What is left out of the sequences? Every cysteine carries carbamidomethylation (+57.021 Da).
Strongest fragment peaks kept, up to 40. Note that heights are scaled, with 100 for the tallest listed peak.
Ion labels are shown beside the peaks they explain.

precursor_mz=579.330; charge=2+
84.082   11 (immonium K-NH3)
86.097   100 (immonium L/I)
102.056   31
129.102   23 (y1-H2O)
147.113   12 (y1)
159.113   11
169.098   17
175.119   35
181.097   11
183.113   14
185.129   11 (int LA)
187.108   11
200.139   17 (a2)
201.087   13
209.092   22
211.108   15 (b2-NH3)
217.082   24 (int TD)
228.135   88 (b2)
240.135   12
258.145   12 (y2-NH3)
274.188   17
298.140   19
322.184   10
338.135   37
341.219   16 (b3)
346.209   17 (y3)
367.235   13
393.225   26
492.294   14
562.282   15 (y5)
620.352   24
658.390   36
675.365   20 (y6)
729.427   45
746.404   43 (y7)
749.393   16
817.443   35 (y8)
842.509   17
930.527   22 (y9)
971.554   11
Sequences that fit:
#1 INLAALTDAQK (confidence 99%)
Chemical formula: C50H88N14O17 | Bond coverage: 7 of 10 | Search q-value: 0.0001 | Protein's organism: Frankia alni | Observed mass: 1156.645 Da | Order not shown by the fragments: I1-N2, T7-D8, A9-Q10
Probably mixed in: VSELAGEILAR (2+, m/z 579.33): y1 175.119, b2 187.108, y6 658.390, y7 729.427, y8 842.509, y9 971.554

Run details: The sample was taken from Frankia alni ACN14a. Conditions of this sample: strain: ACN14a. Digestion enzyme: trypsin. For these measurements the instrument was Q Exactive.